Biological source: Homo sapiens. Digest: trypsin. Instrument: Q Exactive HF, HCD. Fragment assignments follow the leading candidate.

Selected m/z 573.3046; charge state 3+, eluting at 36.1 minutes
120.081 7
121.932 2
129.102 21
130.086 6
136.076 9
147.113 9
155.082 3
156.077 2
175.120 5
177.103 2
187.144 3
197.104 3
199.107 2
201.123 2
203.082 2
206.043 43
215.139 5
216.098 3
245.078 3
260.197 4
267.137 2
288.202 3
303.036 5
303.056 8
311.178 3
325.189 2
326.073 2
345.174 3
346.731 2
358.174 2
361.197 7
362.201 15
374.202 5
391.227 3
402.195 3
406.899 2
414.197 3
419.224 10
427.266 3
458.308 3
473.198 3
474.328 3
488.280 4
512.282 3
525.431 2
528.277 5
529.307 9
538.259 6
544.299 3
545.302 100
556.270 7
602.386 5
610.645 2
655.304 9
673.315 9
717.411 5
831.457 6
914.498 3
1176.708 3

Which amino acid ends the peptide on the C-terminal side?
That is lysine (K).

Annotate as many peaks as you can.
129.102 [y1-18]; 673.315 [b7]; 147.113 [y1]; 655.304 [b7-18]; 831.457 [y8]; 130.086 [y1-17]; 717.411 [y7]; 602.386 [y6]; 260.197 [y2]; 474.328 [y4]; 914.498 [y9-18]; 187.144 [y3^2+]; 473.198 [b5]; 358.174 [b4]

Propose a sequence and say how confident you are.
{"DGKGDVTITNDGATILK": "99%"}

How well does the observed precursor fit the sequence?
By calculation the m/z is 573.3037, which means an error of +1.5 ppm.

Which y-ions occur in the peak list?
y1, y2, y3, y4, y6, y7 and y8.

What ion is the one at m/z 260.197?
At m/z 260.197: y2, corresponding to the last 2 residues (LK), charge 1+.

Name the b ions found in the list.
b4, b5 and b7.